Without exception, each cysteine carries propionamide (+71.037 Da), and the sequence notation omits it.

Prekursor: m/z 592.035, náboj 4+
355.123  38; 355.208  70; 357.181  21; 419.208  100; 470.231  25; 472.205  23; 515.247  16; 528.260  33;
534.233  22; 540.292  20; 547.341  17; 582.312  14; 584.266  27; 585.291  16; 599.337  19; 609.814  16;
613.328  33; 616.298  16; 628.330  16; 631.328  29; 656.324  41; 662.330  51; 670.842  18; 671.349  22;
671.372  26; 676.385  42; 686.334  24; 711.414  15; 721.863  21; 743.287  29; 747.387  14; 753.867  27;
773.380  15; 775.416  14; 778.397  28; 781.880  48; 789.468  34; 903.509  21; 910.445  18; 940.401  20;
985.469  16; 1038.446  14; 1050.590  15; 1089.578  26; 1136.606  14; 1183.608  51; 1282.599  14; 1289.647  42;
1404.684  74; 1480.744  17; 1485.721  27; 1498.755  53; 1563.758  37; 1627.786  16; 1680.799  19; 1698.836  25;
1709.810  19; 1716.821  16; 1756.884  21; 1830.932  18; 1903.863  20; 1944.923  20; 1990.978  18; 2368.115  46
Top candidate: VEQDLAM[Oxidation]GTDAEGEKIKDPM[Oxidation]R, confident
Molecular formula: C96H161N27O38S2
Bond coverage: 14 of 20
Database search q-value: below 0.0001
Protein: Syntaxin-binding protein 1 (STXBP1, P61764)
Species: Homo sapiens
Neutral mass: 2364.111 Da
Peak identities:
355.123  38 none; 355.208  70 y3-CH4SO; 357.181  21 b3; 419.208  100 y3; 470.231  25 none; 472.205  23 b4; 515.247  16 none; 528.260  33 none;
534.233  22 y4; 540.292  20 none; 547.341  17 none; 582.312  14 none; 584.266  27 none; 585.291  16 b5; 599.337  19 none; 609.814  16 y10^2;
613.328  33 none; 616.298  16 none; 628.330  16 a6; 631.328  29 none; 656.324  41 b6; 662.330  51 y5; 670.842  18 none; 671.349  22 none;
671.372  26 none; 676.385  42 none; 686.334  24 none; 711.414  15 y6-CH4SO; 721.863  21 none; 743.287  29 none; 747.387  14 none; 753.867  27 none;
773.380  15 none; 775.416  14 y6; 778.397  28 none; 781.880  48 y14^2; 789.468  34 none; 903.509  21 y7; 910.445  18 none; 940.401  20 none;
985.469  16 none; 1038.446  14 none; 1050.590  15 none; 1089.578  26 y9; 1136.606  14 none; 1183.608  51 none; 1282.599  14 none; 1289.647  42 y11;
1404.684  74 y12; 1480.744  17 none; 1485.721  27 none; 1498.755  53 y14-CH4SO; 1563.758  37 none; 1627.786  16 none; 1680.799  19 none; 1698.836  25 none;
1709.810  19 y15; 1716.821  16 y16-CH4SO; 1756.884  21 none; 1830.932  18 none; 1903.863  20 none; 1944.923  20 none; 1990.978  18 none; 2368.115  46 none

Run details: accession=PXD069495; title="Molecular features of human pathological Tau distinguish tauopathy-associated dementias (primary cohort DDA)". organism=Homo sapiens. Cortex homogenised, sarkosyl-insoluble fraction isolated by ultracentrifugation, FASP trypsin digestion with acrylamide alkylation, C18 desalting; nanoElute C18 90 min gradient on timsTOF Pro in DDA-PASEF mode. The sample: material: cerebral cortex; clinical group: Alzheimer disease; extract: sarkosyl-insoluble fraction. Cleavage enzyme: trypsin. Spectra from timsTOF Pro.